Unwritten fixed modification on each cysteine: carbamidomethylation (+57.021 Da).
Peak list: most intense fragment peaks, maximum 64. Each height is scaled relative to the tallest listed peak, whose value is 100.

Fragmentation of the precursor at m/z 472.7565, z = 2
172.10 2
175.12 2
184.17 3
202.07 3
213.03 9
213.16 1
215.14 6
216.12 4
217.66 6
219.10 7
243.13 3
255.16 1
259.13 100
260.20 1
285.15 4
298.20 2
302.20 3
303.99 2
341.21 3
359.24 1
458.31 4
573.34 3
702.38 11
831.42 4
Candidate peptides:
#1 LEEDVALR	secure
Mods: none
Elemental formula: C40H69N11O15
Theoretical neutral mass: 943.4975 Da
Bond coverage: 6 of 7
Species: Danio rerio
Precursor neutral mass: 943.498 Da
Residues whose order the peaks leave open: A6-L7
Annotation:
175.12: y_1
359.24: y_3
458.31: y_4
573.34: y_5
702.38: y_6
831.42: y_7
243.13: b_2
215.14: a_2

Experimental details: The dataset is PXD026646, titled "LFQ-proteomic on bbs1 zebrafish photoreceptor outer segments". Derived from Danio rerio. Recorded for this sample: material: photoreceptor outer segments (retina); genotype: bbs1 knockout; time: adult, 5 months; extract: sucrose gradient enriched outer segments. Digestion: trypsin. Acquisition: HCD on Q Exactive HF.